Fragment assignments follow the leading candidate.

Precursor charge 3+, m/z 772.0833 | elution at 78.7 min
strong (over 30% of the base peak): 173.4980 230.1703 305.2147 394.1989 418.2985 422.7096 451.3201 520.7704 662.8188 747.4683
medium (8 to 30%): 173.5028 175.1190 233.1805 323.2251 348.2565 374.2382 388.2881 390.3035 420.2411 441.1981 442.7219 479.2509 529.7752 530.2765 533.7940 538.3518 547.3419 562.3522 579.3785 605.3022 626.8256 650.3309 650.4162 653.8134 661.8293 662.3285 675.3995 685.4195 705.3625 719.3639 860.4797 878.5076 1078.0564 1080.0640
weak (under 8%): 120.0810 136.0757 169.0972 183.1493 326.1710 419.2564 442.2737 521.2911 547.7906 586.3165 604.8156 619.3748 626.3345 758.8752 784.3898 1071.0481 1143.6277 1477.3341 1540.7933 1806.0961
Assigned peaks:
F immonium	120.08
tag ion	305.21
b(4)^2	394.20
b(5)^2	422.71
y(1)	451.32
b(6)^2	479.25
b(7)-H2O^2	520.77
b(2)	521.29
b(7)^2	529.78
b(7)^2 isotope	530.28
y(2)	538.35
b(8)^2	586.32
b(3)	650.33
y(3)	685.42
b(11)^2	758.88
y(7)	1143.63
Sequence: [+304.2071]-SEEHGLTISEEIFSK[+304.2071]
Estimated confidence: 99%
Competing matches: none
Molecular formula: C90[13C]14H166N20[15N]4O34 | Monoisotopic mass: 2313.2349 Da | Share of listed intensity explained: 34% | Bonds covered: 11 of 14 | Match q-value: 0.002 | Residues whose order the peaks leave open: S1-E2, S9-E11

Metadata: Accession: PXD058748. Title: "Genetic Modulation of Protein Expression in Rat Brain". The sample material stems from Rattus norvegicus. Sample conditions: material: whole brain. Digestion of the proteins employed trypsin. Run on Orbitrap Fusion, fragmented with HCD.